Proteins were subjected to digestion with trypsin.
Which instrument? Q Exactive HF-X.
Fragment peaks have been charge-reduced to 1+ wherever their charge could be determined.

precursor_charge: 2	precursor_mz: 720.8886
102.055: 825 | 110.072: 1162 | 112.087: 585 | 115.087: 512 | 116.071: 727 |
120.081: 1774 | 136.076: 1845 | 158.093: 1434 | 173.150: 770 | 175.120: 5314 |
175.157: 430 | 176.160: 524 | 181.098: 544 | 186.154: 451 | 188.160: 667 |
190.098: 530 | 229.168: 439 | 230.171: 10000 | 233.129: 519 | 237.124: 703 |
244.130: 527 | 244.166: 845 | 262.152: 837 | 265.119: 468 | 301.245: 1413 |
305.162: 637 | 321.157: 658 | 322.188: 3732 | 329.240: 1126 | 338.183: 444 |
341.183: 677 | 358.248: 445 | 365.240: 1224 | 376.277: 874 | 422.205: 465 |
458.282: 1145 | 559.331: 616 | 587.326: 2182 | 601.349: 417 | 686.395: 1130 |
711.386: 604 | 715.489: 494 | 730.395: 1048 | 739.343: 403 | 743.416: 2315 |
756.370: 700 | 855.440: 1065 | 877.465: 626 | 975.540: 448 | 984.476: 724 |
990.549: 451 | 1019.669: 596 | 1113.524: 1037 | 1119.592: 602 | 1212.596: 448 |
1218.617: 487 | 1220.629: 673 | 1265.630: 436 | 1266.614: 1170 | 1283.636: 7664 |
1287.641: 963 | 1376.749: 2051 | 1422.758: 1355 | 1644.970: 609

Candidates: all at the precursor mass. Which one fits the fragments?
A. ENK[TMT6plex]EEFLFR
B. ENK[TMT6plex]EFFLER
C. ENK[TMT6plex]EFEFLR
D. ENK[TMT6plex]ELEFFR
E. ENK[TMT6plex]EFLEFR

Option E.

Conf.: very high, 99%
Fragment matches:
  175.120 y1 +R
  322.188 y2 +F
  711.386 y5 +FLE
  601.349 b3 +ENK[TMT6plex]
  730.395 b4 +E
  877.465 b5 +F
  990.549 b6 +L
  1119.592 b7 +E
  158.093 y1-NH3
  305.162 y2-NH3
  102.055 a1
  112.087 imm R-NH3
  120.081 imm F
  230.171 whole tag